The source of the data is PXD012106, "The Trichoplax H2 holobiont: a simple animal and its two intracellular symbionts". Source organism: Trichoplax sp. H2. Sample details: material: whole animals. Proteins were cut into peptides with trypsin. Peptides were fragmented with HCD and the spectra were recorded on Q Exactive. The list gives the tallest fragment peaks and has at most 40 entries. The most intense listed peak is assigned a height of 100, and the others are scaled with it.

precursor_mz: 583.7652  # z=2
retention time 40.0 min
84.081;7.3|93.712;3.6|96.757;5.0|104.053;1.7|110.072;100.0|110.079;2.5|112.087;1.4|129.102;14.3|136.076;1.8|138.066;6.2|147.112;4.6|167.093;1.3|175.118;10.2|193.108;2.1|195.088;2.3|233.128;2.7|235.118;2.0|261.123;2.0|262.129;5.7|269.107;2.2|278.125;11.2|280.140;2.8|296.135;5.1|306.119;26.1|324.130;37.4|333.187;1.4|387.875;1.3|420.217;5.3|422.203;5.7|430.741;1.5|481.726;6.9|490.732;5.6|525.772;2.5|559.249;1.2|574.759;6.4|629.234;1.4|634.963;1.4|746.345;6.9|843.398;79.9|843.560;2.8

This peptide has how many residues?
10 residues long.

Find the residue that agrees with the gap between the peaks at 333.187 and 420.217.
Spacing 87.030 -> serine (S), residue mass 87.032.

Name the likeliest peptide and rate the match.
EGHPYYSSAR
Confidence in the match: high, 99%

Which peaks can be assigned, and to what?
H immonium 110.072
R-17 immonium 112.087
Y immonium 136.076
int GH-28 167.093
y1 175.118
int GH 195.088
int PY-28 233.128
int HP 235.118
int PY 261.123
a3 296.135
b3-18 306.119
b3 324.130
y3 333.187
y4 420.217
y7^2 422.203
y8-18^2 481.726
y8^2 490.732
precursor-18^2 574.759
y6 746.345
y7 843.398